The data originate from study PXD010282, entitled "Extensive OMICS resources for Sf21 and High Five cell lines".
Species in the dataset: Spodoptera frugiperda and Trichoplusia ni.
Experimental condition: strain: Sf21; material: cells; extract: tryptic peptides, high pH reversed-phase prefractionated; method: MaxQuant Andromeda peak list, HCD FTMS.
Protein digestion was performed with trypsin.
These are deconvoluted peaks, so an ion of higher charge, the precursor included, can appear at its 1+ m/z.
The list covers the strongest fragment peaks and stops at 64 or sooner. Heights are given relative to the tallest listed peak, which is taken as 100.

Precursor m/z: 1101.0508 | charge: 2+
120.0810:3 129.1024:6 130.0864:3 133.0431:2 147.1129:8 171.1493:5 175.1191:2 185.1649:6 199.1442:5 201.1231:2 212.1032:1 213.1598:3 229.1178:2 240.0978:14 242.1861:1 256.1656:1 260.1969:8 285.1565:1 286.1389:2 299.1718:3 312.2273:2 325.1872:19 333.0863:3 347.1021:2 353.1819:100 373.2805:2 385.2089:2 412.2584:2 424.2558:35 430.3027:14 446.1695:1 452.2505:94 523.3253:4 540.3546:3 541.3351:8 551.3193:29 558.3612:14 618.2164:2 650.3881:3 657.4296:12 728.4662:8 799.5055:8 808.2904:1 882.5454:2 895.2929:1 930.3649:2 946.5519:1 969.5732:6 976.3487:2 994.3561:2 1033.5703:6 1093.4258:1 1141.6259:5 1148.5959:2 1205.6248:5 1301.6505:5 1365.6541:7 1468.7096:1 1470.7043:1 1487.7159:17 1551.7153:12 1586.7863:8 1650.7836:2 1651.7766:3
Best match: [Gln->pyro-Glu]-QQLVVVGEC[Carbamidomethyl]GDSM[Oxidation]AAVQGLLK, 99%
Modified residues: cyclisation to pyroglutamate on the N-terminus, carbamidomethylation on C9 and oxidation on M13; Molecular formula: C93H157N25O32S2; Calculated mass: 2200.0868 Da; Bond coverage: 17 of 20; Measured neutral mass: 2200.087 Da; Residues the ladder does not order: Q1-Q2, G7-E8, S12-M13
Peak assignments: 129.1024 [y1-H2O], 130.0864 [y1-NH3], 133.0431 [Imm-C(cam)], 147.1129 [y1], 171.1493 [int. VV-CO], 185.1649 [int. LV-CO], 199.1442 [int. VV], 212.1032 [a2], 213.1598 [int. LV], 240.0978 [b2], 242.1861 [y2-H2O], 256.1656 [int. VVG], 260.1969 [y2], 285.1565 [int. VQG], 286.1389 [int. VGE], 299.1718 [int. AVQ], 312.2273 [int. LVV], 325.1872 [a3], 333.0863 [int. C[Carbamidomethyl]GD], 347.1021 [int. GEC[Carbamidomethyl]], 353.1819 [b3], 373.2805 [y3], 385.2089 [int. VVGE], 412.2584 [int. QGLL], 424.2558 [a4], 430.3027 [y4], 446.1695 [int. VGEC[Carbamidomethyl]], 452.2505 [b4], 523.3253 [a5], 541.3351 [y5-NH3], 551.3193 [b5], 558.3612 [y5], 650.3881 [b6], 657.4296 [y6], 728.4662 [y7], 799.5055 [y8], 882.5454 [y9-CH4SO], 969.5732 [y10-CH4SO], 1033.5703 [y10], 1141.6259 [y12-CH4SO], 1148.5959 [y11], 1205.6248 [y12], 1301.6505 [y13-CH4SO], 1365.6541 [y13], 1487.7159 [y15-CH4SO], 1551.7153 [y15], 1586.7863 [y16-CH4SO], 1650.7836 [y16], 1651.7766 [y16 13C]